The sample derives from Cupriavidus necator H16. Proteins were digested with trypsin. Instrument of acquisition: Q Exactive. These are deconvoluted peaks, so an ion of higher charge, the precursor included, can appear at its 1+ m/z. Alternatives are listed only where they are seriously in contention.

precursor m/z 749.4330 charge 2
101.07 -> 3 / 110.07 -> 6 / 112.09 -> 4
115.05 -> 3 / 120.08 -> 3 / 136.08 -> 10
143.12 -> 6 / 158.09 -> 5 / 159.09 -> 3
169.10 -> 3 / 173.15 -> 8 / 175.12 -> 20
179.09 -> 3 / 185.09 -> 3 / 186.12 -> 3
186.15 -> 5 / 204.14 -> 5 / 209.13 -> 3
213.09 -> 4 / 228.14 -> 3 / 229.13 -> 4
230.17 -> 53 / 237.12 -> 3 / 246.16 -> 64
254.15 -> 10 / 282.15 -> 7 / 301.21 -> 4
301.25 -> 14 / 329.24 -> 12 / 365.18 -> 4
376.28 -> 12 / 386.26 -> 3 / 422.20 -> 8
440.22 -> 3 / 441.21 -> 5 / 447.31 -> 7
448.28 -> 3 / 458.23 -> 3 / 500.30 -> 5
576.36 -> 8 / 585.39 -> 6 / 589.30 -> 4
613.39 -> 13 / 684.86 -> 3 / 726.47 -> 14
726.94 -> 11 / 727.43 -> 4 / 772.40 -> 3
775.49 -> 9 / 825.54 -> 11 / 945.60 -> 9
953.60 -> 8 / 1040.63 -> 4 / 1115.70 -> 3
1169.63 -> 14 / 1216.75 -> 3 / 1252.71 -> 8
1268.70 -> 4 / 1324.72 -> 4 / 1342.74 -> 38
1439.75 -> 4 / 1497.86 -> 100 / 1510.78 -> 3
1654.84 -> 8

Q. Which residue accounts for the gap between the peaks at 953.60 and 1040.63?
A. gap=87.03; residue=serine (S); residue mass=87.03

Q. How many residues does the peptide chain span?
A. Residues: 13.

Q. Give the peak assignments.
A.
| m/z | ion |
|---|---|
| 175.12 | y1 +R |
| 246.16 | y2 +A |
| 458.23 | y4 +PD |
| 772.40 | y7 +VQS |
| 1169.63 | y12 |
| 329.24 | b1 +[TMT6plex]-V |
| 386.26 | b2 +G |
| 500.30 | b4 +GG |
| 613.39 | b5 +L |
| 726.47 | b6 +L |
| 825.54 | b7 +V |
| 953.60 | b8 +Q |
| 1040.63 | b9 +S |
| 1252.71 | b11 +PD |
| 158.09 | y1-NH3 |
| 229.13 | y2-NH3 |
| 441.21 | y4-NH3 |
| 301.25 | a1 |
| 585.39 | a5 |
| 1497.86 | p |
| 228.14 | int GGL |
| 101.07 | imm(Q) |
| 112.09 | imm(R-NH3) |
| 230.17 | whole tag |

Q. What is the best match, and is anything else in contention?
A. [TMT6plex]-VGGGLLVQSPDAR (prob. 99%)

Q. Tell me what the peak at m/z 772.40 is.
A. The identity of the m/z 772.40 peak is y7: the last 7 residues (VQSPDAR), charge 1+.

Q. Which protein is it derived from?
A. Bifunctional purine biosynthesis protein PurH (purH, Q0KEC0), residues 377 to 389.

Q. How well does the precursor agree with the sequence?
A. The calculated m/z is 749.4330, so the error is 0.0 ppm.

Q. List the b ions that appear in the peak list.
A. b1, b2, b4, b5, b6, b7, b8, b9 and b11.